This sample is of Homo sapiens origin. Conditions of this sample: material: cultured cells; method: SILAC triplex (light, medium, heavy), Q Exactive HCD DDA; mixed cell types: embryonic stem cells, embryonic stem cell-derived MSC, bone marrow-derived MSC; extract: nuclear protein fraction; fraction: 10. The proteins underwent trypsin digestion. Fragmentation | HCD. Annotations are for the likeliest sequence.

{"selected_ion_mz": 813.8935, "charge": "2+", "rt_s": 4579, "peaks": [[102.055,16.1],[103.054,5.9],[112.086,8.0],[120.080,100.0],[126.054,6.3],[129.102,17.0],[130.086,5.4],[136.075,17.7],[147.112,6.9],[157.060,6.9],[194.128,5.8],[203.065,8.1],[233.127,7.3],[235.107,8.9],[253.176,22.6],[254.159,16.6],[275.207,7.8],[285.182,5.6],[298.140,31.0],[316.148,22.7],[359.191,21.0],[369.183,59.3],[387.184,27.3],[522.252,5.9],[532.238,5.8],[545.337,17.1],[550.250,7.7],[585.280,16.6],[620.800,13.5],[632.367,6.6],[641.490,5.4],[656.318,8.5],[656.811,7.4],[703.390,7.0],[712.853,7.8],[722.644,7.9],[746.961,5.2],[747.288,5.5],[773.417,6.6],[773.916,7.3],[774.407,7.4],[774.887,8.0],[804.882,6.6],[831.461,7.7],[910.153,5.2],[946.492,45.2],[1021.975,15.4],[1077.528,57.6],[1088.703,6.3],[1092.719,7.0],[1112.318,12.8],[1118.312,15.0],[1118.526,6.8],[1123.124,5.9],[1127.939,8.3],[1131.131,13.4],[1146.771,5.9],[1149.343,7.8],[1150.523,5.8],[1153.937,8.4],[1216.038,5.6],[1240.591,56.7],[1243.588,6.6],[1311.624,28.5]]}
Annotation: 129.102 = y1-H2O+ | 130.086 = y1-NH3+ | 136.075 = Imm-Y | 147.112 = y1+ | 203.065 = b2+ | 235.107 = int. AY | 275.207 = y2+ | 298.140 = b3-H2O+ | 316.148 = b3+ | 359.191 = a4+ | 387.184 = b4+ | 522.252 = a5+ | 532.238 = b5-H2O+ | 545.337 = y5+ | 550.250 = b5+ | 620.800 = y11++ | 632.367 = y6+ | 656.318 = y12++ | 712.853 = y13++ | 804.882 = precursor-H2O++ | 831.461 = y8+ | 946.492 = y9+ | 1077.528 = y10+ | 1240.591 = y11+ | 1311.624 = y12+
Ranked matches:
* N[Deamidated]SIAYMDQASGNVKK: secure, 99%
Elemental formula: C68H111N19O25S; Precursor mass error: +0.3 ppm; Intensity explained: 48%; From protein: Collagen alpha-1(III) chain (COL3A1, P02461); Residues: 1374-1388; Species: Homo sapiens; Precursor neutral mass: 1625.772 Da; Residues whose order the peaks leave open: N1-S2, Q8-A9, G11-V13